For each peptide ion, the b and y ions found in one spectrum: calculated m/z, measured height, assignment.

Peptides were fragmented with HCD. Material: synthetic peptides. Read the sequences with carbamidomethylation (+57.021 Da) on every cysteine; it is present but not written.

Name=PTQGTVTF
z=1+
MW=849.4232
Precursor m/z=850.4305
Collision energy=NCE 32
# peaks
199.108 | 32.7 <b2>
267.134 | 27.3 <y2>
327.166 | 100.0 <b3>
384.188 | 60.0 <b4>
485.235 | 69.1 <b5>
584.304 | 47.3 <b6>
//

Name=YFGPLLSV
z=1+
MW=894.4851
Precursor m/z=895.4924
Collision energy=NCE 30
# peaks
205.118 | 13.0 <y2>
311.139 | 19.0 <b2>
318.202 | 24.0 <y3>
368.160 | 32.0 <b3>
465.213 | 7.0 <b4>
528.339 | 100.0 <y5>
578.297 | 56.0 <b5>
585.361 | 41.0 <y6>
691.381 | 40.0 <b6>
732.429 | 6.0 <y7>
778.413 | 8.0 <b7>
//

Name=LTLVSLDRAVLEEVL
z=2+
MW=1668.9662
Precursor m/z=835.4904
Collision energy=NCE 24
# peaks
132.102 | 10.0 <y1>
215.139 | 12.0 <b2>
231.170 | 21.0 <y2>
328.223 | 17.0 <b3>
360.213 | 7.0 <y3>
427.292 | 16.0 <b4>
489.255 | 5.0 <y4>
514.324 | 7.0 <b5>
602.340 | 8.0 <y5>
627.408 | 8.0 <b6>
655.888 | 13.0 <b12²⁺>
671.882 | 4.0 <y12²⁺>
720.409 | 100.0 <b13²⁺>
728.424 | 3.0 <y13²⁺>
769.943 | 32.0 <b14²⁺>
898.536 | 7.0 <b8>
1043.573 | 23.0 <y9>
1068.641 | 27.0 <b10>
1156.657 | 13.0 <y10>
1181.725 | 19.0 <b11>
1243.689 | 48.0 <y11>
1310.768 | 19.0 <b12>
1342.758 | 16.0 <y12>
1439.810 | 34.0 <b13>
//

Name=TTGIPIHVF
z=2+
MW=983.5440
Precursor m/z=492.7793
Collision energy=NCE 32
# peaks
166.086 | 8.0 <y1>
203.103 | 43.0 <b2>
260.124 | 31.0 <b3>
265.155 | 6.0 <y2>
306.679 | 11.0 <y5²⁺>
373.208 | 5.0 <b4>
402.214 | 55.0 <y3>
515.298 | 5.0 <y4>
612.350 | 100.0 <y5>
725.434 | 5.0 <y6>
782.456 | 23.0 <y7>
883.504 | 3.0 <y8>
//

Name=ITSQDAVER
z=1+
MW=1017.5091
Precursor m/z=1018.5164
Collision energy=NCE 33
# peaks
175.119 | 50.0 <y1>
215.139 | 5.0 <b2>
304.162 | 6.0 <y2>
403.230 | 4.0 <y3>
474.267 | 100.0 <y4>
545.257 | 11.0 <b5>
589.294 | 6.0 <y5>
616.294 | 9.0 <b6>
715.362 | 5.0 <b7>
804.385 | 6.0 <y7>
//

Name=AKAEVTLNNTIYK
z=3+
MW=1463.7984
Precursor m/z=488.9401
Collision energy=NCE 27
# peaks
147.113 | 21.0 <y1>
200.139 | 10.0 <b2>
262.658 | 1.0 <y4²⁺>
271.176 | 2.0 <b3>
300.671 | 15.0 <b6²⁺>
310.176 | 37.0 <y2>
376.701 | 5.0 <y6²⁺>
400.219 | 13.0 <b4>
414.235 | 1.0 <b8²⁺>
423.260 | 20.0 <y3>
433.243 | 9.0 <y7²⁺>
471.256 | 3.0 <b9²⁺>
483.766 | 3.0 <y8²⁺>
499.287 | 40.0 <b5>
521.780 | 5.0 <b10²⁺>
524.308 | 23.0 <y4>
533.301 | 1.0 <y9²⁺>
600.335 | 69.0 <b6>
638.351 | 38.0 <y5>
713.419 | 14.0 <b7>
752.394 | 100.0 <y6>
827.462 | 5.0 <b8>
865.478 | 22.0 <y7>
941.505 | 2.0 <b9>
966.525 | 4.0 <y8>
1042.553 | 1.0 <b10>
//

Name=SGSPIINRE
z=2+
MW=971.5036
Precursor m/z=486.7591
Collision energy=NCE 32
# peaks
145.061 | 22.0 <b2>
148.060 | 5.0 <y1>
232.093 | 13.0 <b3>
304.162 | 3.0 <y2>
371.216 | 60.0 <y6²⁺>
414.732 | 3.0 <y7²⁺>
418.204 | 19.0 <y3>
442.230 | 2.0 <b5>
531.289 | 100.0 <y4>
644.373 | 55.0 <y5>
741.425 | 75.0 <y6>
828.457 | 5.0 <y7>
//

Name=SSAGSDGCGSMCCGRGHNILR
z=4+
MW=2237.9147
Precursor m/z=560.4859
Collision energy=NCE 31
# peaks
175.071 | 17.0 <b2>
175.119 | 7.0 <y1>
246.108 | 2.0 <b3>
288.203 | 2.0 <y2>
303.130 | 2.0 <b4>
414.870 | 3.0 <y10³⁺>
458.550 | 2.0 <y11³⁺>
461.770 | 5.0 <y8²⁺>
487.560 | 3.0 <y12³⁺>
506.568 | 5.0 <y13³⁺>
515.330 | 3.0 <y4>
541.785 | 13.0 <y9²⁺>
559.911 | 11.0 <y14³⁺>
578.918 | 6.0 <y15³⁺>
617.261 | 8.0 <y16³⁺>
621.801 | 38.0 <y10²⁺>
646.271 | 6.0 <y17³⁺>
665.278 | 5.0 <y18³⁺>
687.321 | 33.0 <y11²⁺>
688.957 | 6.0 <y19³⁺>
709.410 | 2.0 <y6>
730.837 | 29.0 <y12²⁺>
759.348 | 100.0 <y13²⁺>
839.363 | 24.0 <y14²⁺>
867.874 | 35.0 <y15²⁺>
925.387 | 15.0 <y16²⁺>
968.903 | 4.0 <y17²⁺>
997.414 | 5.0 <y18²⁺>
//

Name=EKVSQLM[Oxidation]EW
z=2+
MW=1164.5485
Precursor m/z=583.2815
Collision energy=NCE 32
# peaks
205.097 | 100.0 <y1>
258.145 | 11.6 <b2>
334.140 | 14.7 <y2>
357.213 | 26.3 <b3>
481.175 | 20.0 <y3>
685.388 | 13.7 <b6>
832.423 | 18.9 <b7>
961.466 | 26.3 <b8>
//

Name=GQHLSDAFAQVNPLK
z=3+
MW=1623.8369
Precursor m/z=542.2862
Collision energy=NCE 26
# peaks
147.113 | 12.0 <y1>
260.197 | 4.0 <y2>
285.684 | 2.0 <y5²⁺>
323.146 | 6.0 <b3>
349.713 | 9.0 <y6²⁺>
355.167 | 11.0 <b7²⁺>
357.250 | 41.0 <y3>
385.232 | 16.0 <y7²⁺>
428.701 | 24.0 <b8²⁺>
436.230 | 7.0 <b4>
458.766 | 8.0 <y8²⁺>
464.220 | 17.0 <b9²⁺>
471.293 | 38.0 <y4>
523.262 | 4.0 <b5>
528.249 | 9.0 <b10²⁺>
570.361 | 79.0 <y5>
577.783 | 4.0 <b11²⁺>
634.805 | 2.0 <b12²⁺>
638.289 | 14.0 <b6>
683.331 | 1.0 <b13²⁺>
698.420 | 88.0 <y6>
709.326 | 100.0 <b7>
720.386 | 2.0 <y13²⁺>
769.457 | 87.0 <y7>
856.395 | 62.0 <b8>
916.525 | 9.0 <y8>
927.432 | 19.0 <b9>
1055.490 | 9.0 <b10>
//

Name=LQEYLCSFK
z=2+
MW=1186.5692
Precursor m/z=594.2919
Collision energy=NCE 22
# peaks
147.113 | 3.0 <y1>
242.150 | 100.0 <b2>
294.181 | 2.0 <y2>
371.193 | 20.0 <b3>
381.213 | 7.0 <y3>
534.256 | 5.0 <b4>
537.750 | 26.0 <y8²⁺>
541.244 | 15.0 <y4>
647.340 | 3.0 <b5>
654.328 | 13.0 <y5>
807.371 | 1.0 <b6>
817.391 | 23.0 <y6>
946.434 | 96.0 <y7>
1074.492 | 4.0 <y8>
//

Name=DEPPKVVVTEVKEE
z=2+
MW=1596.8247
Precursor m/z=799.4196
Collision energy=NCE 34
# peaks
148.060 | 11.0 <y1>
245.077 | 51.0 <b2>
277.103 | 12.0 <y2>
342.130 | 14.0 <b3>
405.198 | 100.0 <y3>
439.182 | 4.0 <b4>
483.269 | 3.0 <b9²⁺>
504.266 | 25.0 <y4>
567.277 | 3.0 <b5>
580.332 | 6.0 <y10²⁺>
628.858 | 13.0 <y11²⁺>
633.309 | 6.0 <y5>
666.346 | 21.0 <b6>
677.385 | 88.0 <y12²⁺>
725.893 | 10.0 <b13²⁺>
734.357 | 14.0 <y6>
741.906 | 12.0 <y13²⁺>
765.414 | 16.0 <b7>
833.425 | 12.0 <y7>
864.483 | 9.0 <b8>
932.494 | 11.0 <y8>
965.530 | 5.0 <b9>
1031.562 | 10.0 <y9>
1094.573 | 19.0 <b10>
1159.657 | 5.0 <y10>
1193.641 | 11.0 <b11>
1256.710 | 15.0 <y11>
1353.762 | 3.0 <y12>
//

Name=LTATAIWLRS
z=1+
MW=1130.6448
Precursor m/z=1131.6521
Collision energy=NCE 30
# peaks
262.151 | 14.0 <y2>
375.235 | 13.0 <y3>
458.261 | 78.0 <b5>
561.314 | 20.0 <y4>
571.345 | 46.0 <b6>
745.436 | 18.0 <y6>
757.424 | 44.0 <b7>
870.508 | 26.0 <b8>
1026.609 | 100.0 <b9>
//